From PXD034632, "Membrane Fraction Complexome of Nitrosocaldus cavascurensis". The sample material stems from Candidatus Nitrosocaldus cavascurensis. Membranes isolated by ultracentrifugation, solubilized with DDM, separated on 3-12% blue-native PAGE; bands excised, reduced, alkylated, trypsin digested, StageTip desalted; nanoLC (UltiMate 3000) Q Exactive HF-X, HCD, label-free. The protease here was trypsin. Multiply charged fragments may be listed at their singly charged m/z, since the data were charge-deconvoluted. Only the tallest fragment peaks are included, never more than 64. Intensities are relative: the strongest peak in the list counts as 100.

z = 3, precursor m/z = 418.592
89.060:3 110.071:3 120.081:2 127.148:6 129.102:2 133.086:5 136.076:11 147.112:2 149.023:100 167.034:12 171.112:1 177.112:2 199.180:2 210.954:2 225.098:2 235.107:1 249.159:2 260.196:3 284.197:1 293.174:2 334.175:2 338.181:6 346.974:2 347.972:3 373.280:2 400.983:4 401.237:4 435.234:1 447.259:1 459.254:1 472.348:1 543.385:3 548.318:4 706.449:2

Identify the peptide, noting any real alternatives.
HSIPLYAVIIK
Reliability: 0.99

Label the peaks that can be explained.
immonium H = 110.071 | y1-H2O = 129.102 | immonium Y = 136.076 | y1 = 147.112 | b2 = 225.098 | y2 = 260.196 | b3 = 338.181 | y3 = 373.280 | b4 = 435.234 | y4 = 472.348 | y5 = 543.385 | b5 = 548.318 | y6 = 706.449

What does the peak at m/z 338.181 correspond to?
Identity of m/z 338.181: b3 - the first 3 residues (HSI), charge 1+.

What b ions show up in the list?
b2, b3, b4 and b5.